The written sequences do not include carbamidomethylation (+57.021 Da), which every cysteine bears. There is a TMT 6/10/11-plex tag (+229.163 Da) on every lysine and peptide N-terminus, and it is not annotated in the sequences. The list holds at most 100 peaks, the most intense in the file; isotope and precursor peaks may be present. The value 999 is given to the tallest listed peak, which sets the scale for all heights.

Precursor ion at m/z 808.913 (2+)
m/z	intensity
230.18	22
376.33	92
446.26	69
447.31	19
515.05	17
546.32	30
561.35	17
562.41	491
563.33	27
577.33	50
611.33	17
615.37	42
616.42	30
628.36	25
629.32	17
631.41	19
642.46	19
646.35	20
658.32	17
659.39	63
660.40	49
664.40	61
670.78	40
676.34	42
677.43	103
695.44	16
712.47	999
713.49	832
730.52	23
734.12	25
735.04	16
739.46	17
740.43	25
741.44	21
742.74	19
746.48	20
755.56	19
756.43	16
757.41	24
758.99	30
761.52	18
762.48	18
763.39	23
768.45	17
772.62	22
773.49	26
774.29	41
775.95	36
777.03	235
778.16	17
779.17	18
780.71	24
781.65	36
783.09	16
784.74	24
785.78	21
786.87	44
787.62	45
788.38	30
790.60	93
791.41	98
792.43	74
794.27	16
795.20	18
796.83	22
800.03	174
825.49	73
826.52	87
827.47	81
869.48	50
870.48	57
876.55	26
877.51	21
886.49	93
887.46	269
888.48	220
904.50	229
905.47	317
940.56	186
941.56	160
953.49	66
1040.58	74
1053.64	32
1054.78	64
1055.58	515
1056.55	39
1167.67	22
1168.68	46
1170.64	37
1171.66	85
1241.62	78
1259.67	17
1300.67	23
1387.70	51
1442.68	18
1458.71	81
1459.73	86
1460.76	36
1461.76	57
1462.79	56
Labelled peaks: y1 376.33, y3 562.41, y4 677.43, y5 790.60, y6 953.49, y7 1040.58, y8 1171.66, y9 1300.67, b2 446.26, b3 577.33, b4 664.40, b5 827.47, b6 940.56, b7 1055.58, b9 1241.62, y4-18 659.39, y5-17 773.49, b4-18 646.35, prec-18^2 800.03, b2 iso1 447.31, y3 iso1 563.33, b7 iso1 1056.55
First choice: SEMSYIDGEK
Confidence in the match: confident
Close rivals: n/a
Mods: only the fixed ones
Explained intensity: 30%
Backbone bonds with an ion: 8 of 9
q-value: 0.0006
Organism: Homo sapiens

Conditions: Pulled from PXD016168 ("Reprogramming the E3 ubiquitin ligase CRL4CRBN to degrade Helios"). Sample source (organism): Homo sapiens. The study develops small-molecule molecular glues that reprogram the CRL4-CRBN E3 ligase to degrade the Treg transcription factor Helios. Global proteomics in Jurkat cells treated with DMSO (triplicate) or 1 µM of compound ALV1 or ALV2 for 4 hours assesses degradation selectivity, with all conditions multiplexed in one TMT 11-plex pool analysed as 24 fractions. Sample details: run type: fraction series; strain: Jurkat; material: cells; health: T-cell acute lymphoblastic leukemia cell line; time: 4 hours; tmt channels: vehicle (DMSO) x3, ALV1 1 µM, ALV2 1 µM; fraction: 22. Digest: trypsin. Instrument: Orbitrap Fusion Lumos, CID. Low-resolution MS/MS; allow 0.5 m/z on fragment masses.